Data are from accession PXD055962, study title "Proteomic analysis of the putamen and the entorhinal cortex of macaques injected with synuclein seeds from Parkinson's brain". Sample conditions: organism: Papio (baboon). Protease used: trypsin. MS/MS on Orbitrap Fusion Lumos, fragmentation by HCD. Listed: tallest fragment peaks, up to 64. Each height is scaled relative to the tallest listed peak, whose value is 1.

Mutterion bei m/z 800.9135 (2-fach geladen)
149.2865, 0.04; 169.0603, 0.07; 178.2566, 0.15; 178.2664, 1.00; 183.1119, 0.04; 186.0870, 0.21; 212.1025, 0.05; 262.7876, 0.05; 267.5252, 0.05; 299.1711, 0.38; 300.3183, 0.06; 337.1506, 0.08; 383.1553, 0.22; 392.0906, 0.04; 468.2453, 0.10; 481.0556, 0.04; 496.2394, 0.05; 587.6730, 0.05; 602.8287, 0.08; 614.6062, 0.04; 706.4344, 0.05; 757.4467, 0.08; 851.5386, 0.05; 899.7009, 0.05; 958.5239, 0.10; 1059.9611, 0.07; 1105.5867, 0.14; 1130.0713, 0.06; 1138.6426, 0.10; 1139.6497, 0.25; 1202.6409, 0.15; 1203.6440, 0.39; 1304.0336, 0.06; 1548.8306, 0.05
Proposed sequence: (pyro)-QVGDIFSNPETVLAK
ID confidence: 90%
Could also be: n/a
PTMs: cyclisation to pyroglutamate on the N-terminus
Chemical formula: C72H113N17O24
Calculated monoisotopic mass: 1599.8144 Da
Precursor mass error: -1.2 ppm
Explained intensity: 17%
From protein: Exocyst complex component 5 (EXOC5, A0A2I3MCV2)
Stretches of unproven order: Q1-D4, S7-N8, P9-K15
What each peak is:
757.45	y7
958.52	y9
1105.59	y10
383.16	b4
496.24	b5
183.11	a2
468.25	a5